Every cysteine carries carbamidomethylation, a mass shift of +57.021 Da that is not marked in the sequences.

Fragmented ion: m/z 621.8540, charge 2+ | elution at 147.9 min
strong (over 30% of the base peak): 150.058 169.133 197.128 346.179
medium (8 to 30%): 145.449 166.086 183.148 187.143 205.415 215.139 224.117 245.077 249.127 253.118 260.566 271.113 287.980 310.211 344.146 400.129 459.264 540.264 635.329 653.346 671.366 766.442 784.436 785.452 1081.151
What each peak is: 150.058 -> y1 +M | 249.127 -> y2 +V | 346.179 -> y3 +P | 459.264 -> y4 +L | 245.077 -> b2 +ED | 344.146 -> b3 +V | 671.366 -> b6 +LTL | 540.264 -> b5-H2O | 653.346 -> b6-H2O | 766.442 -> b7-H2O | 169.133 -> internal PV-CO | 187.143 -> internal LT-CO | 197.128 -> internal PV | 215.139 -> internal LT | 310.211 -> internal LPV
Possible sequences:
1) EDVLTLLLPVM (prob. 99%)
Chemical formula: C57H99N11O17S | Monoisotopic mass: 1241.6941 Da | Precursor error: -0.5 ppm | Share of listed intensity explained: 72% | Bonds covered: 7 of 10 | Order taken from the database: E1-D2, L4-L6

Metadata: The specimen is from Cricetulus griseus. Sample conditions: strain: CHO-K1 (monoclonal antibody producing); material: cells; medium: SFM-II; treatment: 37 °C (no shift). The proteins had been digested by trypsin. Fragmentation was carried out by HCD, with Orbitrap Eclipse as the instrument.